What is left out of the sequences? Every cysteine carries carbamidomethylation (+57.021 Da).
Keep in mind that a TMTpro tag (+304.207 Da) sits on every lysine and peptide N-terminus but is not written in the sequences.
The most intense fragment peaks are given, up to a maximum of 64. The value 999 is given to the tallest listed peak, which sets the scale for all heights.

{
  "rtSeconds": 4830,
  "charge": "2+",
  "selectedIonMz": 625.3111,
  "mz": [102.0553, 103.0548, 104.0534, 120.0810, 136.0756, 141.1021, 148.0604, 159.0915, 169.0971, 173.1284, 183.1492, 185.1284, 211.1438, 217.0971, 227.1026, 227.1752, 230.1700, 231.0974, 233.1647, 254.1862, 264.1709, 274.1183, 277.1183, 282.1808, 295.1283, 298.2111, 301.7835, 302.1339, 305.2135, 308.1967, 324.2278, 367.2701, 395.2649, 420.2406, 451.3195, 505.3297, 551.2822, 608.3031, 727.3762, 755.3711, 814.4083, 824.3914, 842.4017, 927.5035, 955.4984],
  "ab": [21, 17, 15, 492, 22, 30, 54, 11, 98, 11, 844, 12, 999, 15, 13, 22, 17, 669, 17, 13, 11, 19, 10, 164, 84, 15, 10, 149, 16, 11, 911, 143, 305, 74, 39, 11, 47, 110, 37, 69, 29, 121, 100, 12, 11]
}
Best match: DMGFSLFE, probable
Mods: only the fixed ones
Formula: C51[13C]7H85N9[15N]2O17S
Explained intensity: 22%
Neutral mass: 1248.608 Da
Specificity: one end was not made by the enzyme
Stretches of unproven order: none
Ions assigned:
m/z 102.06: E immonium
m/z 104.05: M immonium
m/z 120.08: F immonium
m/z 148.06: y1
m/z 277.12: y2-18
m/z 295.13: y2
m/z 305.21: intact tag
m/z 420.24: b1
m/z 551.28: b2
m/z 608.30: b3
m/z 727.38: a4
m/z 755.37: b4
m/z 814.41: a5
m/z 824.39: b5-18
m/z 842.40: b5

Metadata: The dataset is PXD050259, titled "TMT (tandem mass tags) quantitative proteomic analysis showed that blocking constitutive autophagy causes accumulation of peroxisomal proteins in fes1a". Sample from Arabidopsis thaliana. Sample conditions: material: seedlings; medium: MS solid medium. Proteins were cut into peptides with trypsin. Fragmentation by HCD; spectra measured on Q Exactive HF.